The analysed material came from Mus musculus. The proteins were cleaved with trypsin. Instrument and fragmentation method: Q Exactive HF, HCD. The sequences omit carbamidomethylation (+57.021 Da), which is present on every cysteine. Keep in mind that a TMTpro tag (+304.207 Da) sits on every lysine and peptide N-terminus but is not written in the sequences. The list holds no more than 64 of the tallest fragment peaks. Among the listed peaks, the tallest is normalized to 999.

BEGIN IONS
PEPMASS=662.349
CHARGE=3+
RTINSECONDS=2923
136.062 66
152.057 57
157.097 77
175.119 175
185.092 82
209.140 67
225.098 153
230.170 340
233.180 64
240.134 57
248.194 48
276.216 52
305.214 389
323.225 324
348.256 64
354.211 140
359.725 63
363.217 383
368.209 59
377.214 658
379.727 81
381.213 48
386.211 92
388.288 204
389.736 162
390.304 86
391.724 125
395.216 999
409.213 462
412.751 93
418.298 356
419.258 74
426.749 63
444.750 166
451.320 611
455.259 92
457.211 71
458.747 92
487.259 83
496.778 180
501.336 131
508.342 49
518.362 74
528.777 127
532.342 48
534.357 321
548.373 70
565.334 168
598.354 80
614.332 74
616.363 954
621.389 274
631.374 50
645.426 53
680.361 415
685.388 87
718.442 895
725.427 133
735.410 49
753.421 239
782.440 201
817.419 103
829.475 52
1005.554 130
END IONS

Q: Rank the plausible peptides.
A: LM(+15.99)DHVGTEPSM(+15.99)K
Probability correct: 99%
Not ruled out: -

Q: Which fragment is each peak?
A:
cleaved tag 305.214
y4-CH4SO++ 359.725
a1 390.304
y4++ 391.724
b4++ 409.213
b1 418.298
y1 451.320
b5++ 458.747
b6++ 487.259
b2-CH4SO 501.336
b7-H2O++ 528.777
y2-CH4SO 534.357
b2 565.334
y2 598.354
b3-CH4SO 616.363
y3-CH4SO 621.389
b3 680.361
y3 685.388
y4-CH4SO 718.442
b4-CH4SO 753.421
y4 782.440
b4 817.419
y7-CH4SO 1005.554

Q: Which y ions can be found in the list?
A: y1, y2, y3 and y4.

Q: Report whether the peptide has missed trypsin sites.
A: No missed sites.